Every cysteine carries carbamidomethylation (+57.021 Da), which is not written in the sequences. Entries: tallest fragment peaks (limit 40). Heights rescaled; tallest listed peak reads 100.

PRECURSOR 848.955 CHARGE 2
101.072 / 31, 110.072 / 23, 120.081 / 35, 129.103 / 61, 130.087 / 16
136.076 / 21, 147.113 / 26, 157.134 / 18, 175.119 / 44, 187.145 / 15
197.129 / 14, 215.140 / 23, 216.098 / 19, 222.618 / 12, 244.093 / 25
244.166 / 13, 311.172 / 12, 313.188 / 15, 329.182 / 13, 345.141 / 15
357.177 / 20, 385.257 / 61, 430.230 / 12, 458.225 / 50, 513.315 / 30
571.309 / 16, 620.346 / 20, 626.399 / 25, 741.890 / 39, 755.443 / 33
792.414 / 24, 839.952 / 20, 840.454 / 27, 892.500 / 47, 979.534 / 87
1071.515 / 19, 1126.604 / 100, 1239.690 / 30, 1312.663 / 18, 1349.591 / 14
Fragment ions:
mz,ion
175.119,y1 +R
385.257,y3 +PL
513.315,y4 +Q
626.399,y5 +I
755.443,y6 +E
892.500,y7 +H
979.534,y8 +S
1126.604,y9 +F
1239.690,y10 +L
620.346,y10++
741.890,y12++ +NE
792.414,y13++ +T
215.140,b2 +LT
329.182,b3 +N
458.225,b4 +E
571.309,b5 +L
1071.515,b9
1312.663,b11 +IQ
197.129,b2-H2O
311.172,b3-H2O
187.145,a2
430.230,a4
839.952,parent-H2O++
216.098,int(TN)
244.093,int(NE)
345.141,int(TNE)
357.177,int(NEL)
101.072,imm Q
110.072,imm H
120.081,imm F
840.454,parent-H2O++ isotope
Top hit: LTNELFSHEIQPLR
P(correct): 99%
PTMs: none; Formula: C76H121N21O23; Monoisotopic mass: 1695.8944 Da; From protein: Patatin-like phospholipase domain-containing protein 6 (PNPLA6, Q8IY17); Residues: 337-350

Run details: Organism(s): Homo sapiens. Recorded for this sample: material: kidney tissue; method: LC-MS/MS, Q Exactive HF. MS2 fragmentation method: HCD.